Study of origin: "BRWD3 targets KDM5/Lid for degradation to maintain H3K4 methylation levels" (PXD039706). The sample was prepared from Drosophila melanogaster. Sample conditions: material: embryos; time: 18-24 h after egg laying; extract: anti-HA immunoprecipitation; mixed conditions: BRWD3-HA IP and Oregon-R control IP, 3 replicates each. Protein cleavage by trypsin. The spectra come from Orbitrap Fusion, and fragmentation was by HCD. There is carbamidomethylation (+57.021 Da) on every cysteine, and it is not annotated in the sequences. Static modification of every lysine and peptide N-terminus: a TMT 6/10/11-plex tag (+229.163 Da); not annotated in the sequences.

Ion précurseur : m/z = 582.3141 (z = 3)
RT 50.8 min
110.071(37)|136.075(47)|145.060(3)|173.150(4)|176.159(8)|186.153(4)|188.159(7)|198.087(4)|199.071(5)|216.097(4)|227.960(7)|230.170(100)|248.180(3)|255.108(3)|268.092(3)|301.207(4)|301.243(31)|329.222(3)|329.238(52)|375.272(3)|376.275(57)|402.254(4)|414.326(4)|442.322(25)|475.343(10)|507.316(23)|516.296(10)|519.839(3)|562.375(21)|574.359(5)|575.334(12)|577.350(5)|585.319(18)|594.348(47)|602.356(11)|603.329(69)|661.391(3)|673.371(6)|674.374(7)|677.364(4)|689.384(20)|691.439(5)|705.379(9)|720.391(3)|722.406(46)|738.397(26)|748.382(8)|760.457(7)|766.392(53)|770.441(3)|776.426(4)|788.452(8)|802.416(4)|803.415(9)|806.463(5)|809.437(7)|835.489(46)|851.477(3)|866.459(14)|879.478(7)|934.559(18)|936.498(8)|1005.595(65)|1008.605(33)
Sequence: ATGGSYIGSQSMK
Certainty: 99%
Mods: only the fixed ones | Precursor error: -1.5 ppm | Intensity explained: 53% | Protein: Proteasome subunit beta (Prosbeta5, Q9NHX7) | Position in protein: 93-105 | Organism: Drosophila melanogaster
Matched peaks:
110.071(37) (unassigned)|136.075(47) (Imm-Y)|145.060(3) (unassigned)|173.150(4) (unassigned)|176.159(8) (unassigned)|186.153(4) (unassigned)|188.159(7) (unassigned)|198.087(4) (int TGG-H2O)|199.071(5) (unassigned)|216.097(4) (int TGG)|227.960(7) (unassigned)|230.170(100) (cleaved tag)|248.180(3) (unassigned)|255.108(3) (unassigned)|268.092(3) (unassigned)|301.207(4) (b1)|301.243(31) (unassigned)|329.222(3) (unassigned)|329.238(52) (unassigned)|375.272(3) (unassigned)|376.275(57) (y1)|402.254(4) (b2)|414.326(4) (unassigned)|442.322(25) (unassigned)|475.343(10) (unassigned)|507.316(23) (y2)|516.296(10) (b4)|519.839(3) (unassigned)|562.375(21) (unassigned)|574.359(5) (unassigned)|575.334(12) (a5)|577.350(5) (unassigned)|585.319(18) (b5-H2O)|594.348(47) (y3)|602.356(11) (unassigned)|603.329(69) (b5)|661.391(3) (unassigned)|673.371(6) (unassigned)|674.374(7) (unassigned)|677.364(4) (unassigned)|689.384(20) (unassigned)|691.439(5) (unassigned)|705.379(9) (y4-NH3)|720.391(3) (unassigned)|722.406(46) (y4)|738.397(26) (a6)|748.382(8) (b6-H2O)|760.457(7) (unassigned)|766.392(53) (b6)|770.441(3) (unassigned)|776.426(4) (unassigned)|788.452(8) (unassigned)|802.416(4) (unassigned)|803.415(9) (unassigned)|806.463(5) (unassigned)|809.437(7) (y5)|835.489(46) (unassigned)|851.477(3) (a7)|866.459(14) (y6)|879.478(7) (b7)|934.559(18) (unassigned)|936.498(8) (b8)|1005.595(65) (unassigned)|1008.605(33) (unassigned)